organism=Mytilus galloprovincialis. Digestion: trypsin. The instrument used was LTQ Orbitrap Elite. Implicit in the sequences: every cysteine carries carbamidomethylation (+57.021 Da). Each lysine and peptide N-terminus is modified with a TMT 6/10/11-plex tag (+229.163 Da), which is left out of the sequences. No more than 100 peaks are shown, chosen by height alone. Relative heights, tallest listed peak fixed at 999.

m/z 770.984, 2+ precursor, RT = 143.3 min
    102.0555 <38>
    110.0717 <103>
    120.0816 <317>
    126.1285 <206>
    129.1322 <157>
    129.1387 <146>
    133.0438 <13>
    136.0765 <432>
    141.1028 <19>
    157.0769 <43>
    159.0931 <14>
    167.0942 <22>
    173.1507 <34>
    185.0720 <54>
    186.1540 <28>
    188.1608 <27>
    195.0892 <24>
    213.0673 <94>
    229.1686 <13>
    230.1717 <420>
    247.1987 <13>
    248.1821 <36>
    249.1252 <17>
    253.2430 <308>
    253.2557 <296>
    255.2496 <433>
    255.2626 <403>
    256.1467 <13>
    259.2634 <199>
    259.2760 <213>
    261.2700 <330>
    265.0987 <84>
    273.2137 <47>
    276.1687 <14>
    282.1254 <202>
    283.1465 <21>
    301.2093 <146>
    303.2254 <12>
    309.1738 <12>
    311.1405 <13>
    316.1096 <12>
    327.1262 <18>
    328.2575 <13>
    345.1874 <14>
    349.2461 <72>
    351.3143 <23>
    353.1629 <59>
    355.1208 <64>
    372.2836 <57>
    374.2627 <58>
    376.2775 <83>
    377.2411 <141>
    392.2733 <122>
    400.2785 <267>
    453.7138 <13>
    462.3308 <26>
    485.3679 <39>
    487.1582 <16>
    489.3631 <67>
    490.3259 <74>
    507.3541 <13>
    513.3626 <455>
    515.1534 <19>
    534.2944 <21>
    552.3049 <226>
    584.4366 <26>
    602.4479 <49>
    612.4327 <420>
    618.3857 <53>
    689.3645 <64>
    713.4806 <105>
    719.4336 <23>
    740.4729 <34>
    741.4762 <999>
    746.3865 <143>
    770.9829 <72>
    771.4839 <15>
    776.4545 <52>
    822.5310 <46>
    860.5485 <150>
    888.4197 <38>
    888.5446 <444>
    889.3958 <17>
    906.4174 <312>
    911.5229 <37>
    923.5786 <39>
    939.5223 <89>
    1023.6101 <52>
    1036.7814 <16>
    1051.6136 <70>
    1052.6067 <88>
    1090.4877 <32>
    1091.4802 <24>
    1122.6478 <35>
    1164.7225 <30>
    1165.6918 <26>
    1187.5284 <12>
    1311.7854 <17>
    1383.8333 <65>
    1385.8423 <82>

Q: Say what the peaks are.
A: imm(F) (120.08), tag reporter (126.13), tag reporter (129.13), tag reporter (129.14), imm(Y) (136.08), cleaved tag (230.17), a1 (349.25), y1 (376.28), b1 (377.24), a2 (462.33), y2 (489.36), b2 (490.33), y3-18 (584.44), y3 (602.45), b3 (618.39), b4 (719.43), prec^2+ (770.98), prec^2+ iso1 (771.48), b5 (776.45), y5 (822.53), a6 (911.52), y6 (923.58), b6 (939.52), b7 (1052.61), y8 (1164.72), b8 (1165.69)

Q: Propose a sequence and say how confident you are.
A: FIQTGYILK - 99%

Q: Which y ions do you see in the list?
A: y1, y2, y3, y5, y6 and y8.

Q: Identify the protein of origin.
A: Uncharacterized protein (MGAL_10B001073, A0A8B6H6F6), residues 652 to 660 (shared; other genes: 1).